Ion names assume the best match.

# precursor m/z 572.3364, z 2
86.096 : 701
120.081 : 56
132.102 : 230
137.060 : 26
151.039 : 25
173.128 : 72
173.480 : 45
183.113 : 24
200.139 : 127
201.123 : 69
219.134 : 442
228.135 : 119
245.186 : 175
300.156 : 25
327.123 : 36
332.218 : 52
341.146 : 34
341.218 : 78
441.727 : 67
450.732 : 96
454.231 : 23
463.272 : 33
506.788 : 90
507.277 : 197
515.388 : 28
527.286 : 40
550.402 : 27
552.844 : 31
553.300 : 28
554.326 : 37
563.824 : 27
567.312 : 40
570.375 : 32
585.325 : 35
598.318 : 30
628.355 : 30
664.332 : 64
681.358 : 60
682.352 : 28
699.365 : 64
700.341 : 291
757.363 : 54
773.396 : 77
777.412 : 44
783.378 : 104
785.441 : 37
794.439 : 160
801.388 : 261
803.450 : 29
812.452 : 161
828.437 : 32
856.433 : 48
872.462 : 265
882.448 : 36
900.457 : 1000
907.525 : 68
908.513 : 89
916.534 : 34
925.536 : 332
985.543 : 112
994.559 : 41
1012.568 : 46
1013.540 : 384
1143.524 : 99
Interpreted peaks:
mz,ion
132.102,y1 +L
219.134,y2 +S
332.218,y3 +I
803.450,y8
916.534,y9 +L
228.135,b2 +NL
341.218,b3 +L
527.286,b5 +GE
598.318,b6 +A
699.365,b7 +T
812.452,b8 +I
925.536,b9 +I
1012.568,b10 +S
201.123,y2-H2O
785.441,y8-H2O
681.358,b7-H2O
794.439,b8-H2O
907.525,b9-H2O
908.513,b9-NH3
994.559,b10-H2O
200.139,a2
563.824,precursor-NH3^2
300.156,int LGE
86.096,imm. L/I
Peptide: NLLGEATIISL (prob. 0.99)
Modified residues: none
Monoisotopic mass: 1142.6547 Da
Intensity explained: 42%
Backbone bonds with an ion: 8 of 10
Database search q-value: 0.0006
From protein: Nuclear apoptosis-inducing factor 1 (NAIF1, Q69YI7)
Residues: 134-144
Organism: Homo sapiens

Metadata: The material is from Homo sapiens. Conditions of this sample: run type: fraction series; strain: SK-N-MC expressing HLA-A*02:01; material: cells; health: Ewing sarcoma; treatment: untreated; extract: HLA class I peptides (bb7.2 immunoprecipitation); fraction: 10. Protease digestion: not performed. The mass spectrometer was Orbitrap Fusion.